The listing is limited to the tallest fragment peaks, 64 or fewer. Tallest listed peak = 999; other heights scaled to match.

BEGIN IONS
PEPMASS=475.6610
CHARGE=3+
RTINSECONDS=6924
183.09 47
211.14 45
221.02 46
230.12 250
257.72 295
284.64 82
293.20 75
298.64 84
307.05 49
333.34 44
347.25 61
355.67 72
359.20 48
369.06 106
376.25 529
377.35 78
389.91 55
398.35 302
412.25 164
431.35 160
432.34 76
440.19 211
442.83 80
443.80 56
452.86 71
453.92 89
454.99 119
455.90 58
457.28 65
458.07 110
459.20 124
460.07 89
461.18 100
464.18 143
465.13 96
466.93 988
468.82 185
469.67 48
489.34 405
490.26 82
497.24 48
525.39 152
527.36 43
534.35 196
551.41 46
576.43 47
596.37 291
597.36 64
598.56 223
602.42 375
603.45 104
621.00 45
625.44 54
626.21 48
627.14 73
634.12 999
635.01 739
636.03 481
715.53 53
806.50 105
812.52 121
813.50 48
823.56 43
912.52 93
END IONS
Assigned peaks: y1 at 376.25, y2 at 489.34, y3 at 602.42, b2 2+ at 257.72, b3-NH3 at 596.37, y7 2+ at 534.35, b6 2+ at 468.82, b5 2+ at 412.25, b7 2+ at 525.39, y5 at 812.52, y3 iso1 at 603.45, y2 iso1 at 490.26, y1 iso1 at 377.35, b4 2+ at 355.67, b3-NH3 iso1 at 597.36, y4 at 715.53, b2-NH3 at 497.24, y1-NH3 at 359.20, y5 iso1 at 813.50, b5 at 823.56
Candidate peptides:
1) [+229.1629]-QRVPILLK[+229.1629], probability 0.99
Molecular formula: C61[13C]8H123N15[15N]2O14
Error: -2.3 ppm
Backbone bonds with an ion: 7 of 7
Species: Mus musculus
Order not fixed by the main ion series: none

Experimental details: The sample is from Mus musculus. The protease used was trypsin. The instrument was Orbitrap Fusion Lumos, and the fragmentation method was CID. MS2 resolution: low (0.5 m/z tolerance).